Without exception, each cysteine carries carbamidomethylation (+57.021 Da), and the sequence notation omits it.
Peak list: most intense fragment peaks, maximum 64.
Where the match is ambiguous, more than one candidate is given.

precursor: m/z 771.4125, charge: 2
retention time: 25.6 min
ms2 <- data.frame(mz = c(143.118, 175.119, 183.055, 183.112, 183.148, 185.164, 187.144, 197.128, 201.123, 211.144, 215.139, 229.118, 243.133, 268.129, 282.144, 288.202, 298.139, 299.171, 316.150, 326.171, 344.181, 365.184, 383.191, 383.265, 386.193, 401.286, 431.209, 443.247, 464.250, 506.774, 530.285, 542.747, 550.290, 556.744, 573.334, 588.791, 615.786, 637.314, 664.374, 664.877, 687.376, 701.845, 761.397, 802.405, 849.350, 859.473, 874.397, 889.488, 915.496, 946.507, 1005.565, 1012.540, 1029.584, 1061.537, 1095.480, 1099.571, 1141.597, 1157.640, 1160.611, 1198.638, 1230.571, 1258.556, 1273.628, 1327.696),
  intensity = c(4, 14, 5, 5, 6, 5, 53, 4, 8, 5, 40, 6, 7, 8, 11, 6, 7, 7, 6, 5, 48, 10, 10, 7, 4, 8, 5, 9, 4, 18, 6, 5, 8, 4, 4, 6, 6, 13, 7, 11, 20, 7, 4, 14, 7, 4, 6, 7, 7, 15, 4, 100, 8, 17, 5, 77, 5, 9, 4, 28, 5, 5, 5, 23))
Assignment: TLQ[Deamidated]VSPLDNGDLIR
Confidence: confident
Mods: deamidation on Q3
Calculated monoisotopic mass: 1540.8097 Da
Precursor error: +0.5 ppm
Matched intensity: 65%
Cleavages seen: 11 of 13
Organism: Homo sapiens
Observed mass: 1540.810 Da
Residues the ladder does not order: T1-L2, G10-D11
Fragment ions:
mz,ion
175.119,y1
288.202,y2
401.286,y3
573.334,y5
687.376,y6
802.405,y7
915.496,y8
1012.540,y9
506.774,y9++
1099.571,y10
550.290,y10++
1198.638,y11
215.139,b2
344.181,b3
443.247,b4
530.285,b5
197.128,b2-H2O
326.171,b3-H2O
187.144,a2
183.148,internal PL-CO
201.123,internal Q[Deamidated]V-CO
211.144,internal PL
229.118,internal Q[Deamidated]V
243.133,internal LQ[Deamidated]
298.139,internal Q[Deamidated]VS-H2O
316.150,internal Q[Deamidated]VS

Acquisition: Sample from Homo sapiens. Experimental condition: run type: fraction series; strain: Jurkat; material: cell lysate; extract: ubiquitinated peptides (COFRADIC enrichment); method: Q Exactive. Digestion enzyme: trypsin. Spectra were acquired by HCD fragmentation.